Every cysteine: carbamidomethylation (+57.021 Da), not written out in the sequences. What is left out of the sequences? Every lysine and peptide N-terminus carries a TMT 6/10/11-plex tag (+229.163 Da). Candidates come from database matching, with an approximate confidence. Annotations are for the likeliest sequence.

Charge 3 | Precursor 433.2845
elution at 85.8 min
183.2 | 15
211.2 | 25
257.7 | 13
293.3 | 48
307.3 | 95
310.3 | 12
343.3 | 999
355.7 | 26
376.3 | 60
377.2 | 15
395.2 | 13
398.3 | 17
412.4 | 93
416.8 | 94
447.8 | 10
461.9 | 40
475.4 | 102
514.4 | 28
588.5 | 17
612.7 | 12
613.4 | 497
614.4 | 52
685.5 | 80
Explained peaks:
- y4 2+, 343.3
- b3, 613.4
- y2, 475.4
- b3 2+, 307.3
- b5 2+, 412.4
- y4, 685.5
- y1, 376.3
- b3 isotope, 614.4
- b6 2+, 461.9
- b2, 514.4
- b4 2+, 355.7
- y3, 588.5
- y1 isotope, 377.2
Leading candidate: HFVPLVK
Est. probability: 0.99
Molecular formula: C58[13C]8H106N12[15N]2O12; Theoretical neutral mass: 1296.8324 Da; Intensity explained: 89%; Cleavages seen: 5 of 6; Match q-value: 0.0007; Source protein: Serine/threonine-protein phosphatase 2A 65 kDa regulatory subunit A alpha isoform (PPP2R1A, P30153); Position in protein: 127-133; Organism: Homo sapiens; Neutral mass: 1296.832 Da; Residues the ladder does not order: H1-F2

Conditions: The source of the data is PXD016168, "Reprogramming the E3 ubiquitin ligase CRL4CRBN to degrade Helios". Organism: Homo sapiens. Experimental condition: run type: fraction series; strain: Jurkat; material: cells; health: T-cell acute lymphoblastic leukemia cell line; time: 4 hours; tmt channels: vehicle (DMSO) x3, ALV1 1 µM, ALV2 1 µM; fraction: 14. Enzyme: trypsin. MS2 spectra: CID, acquired on Orbitrap Fusion Lumos. Fragment tolerance: 0.5 m/z.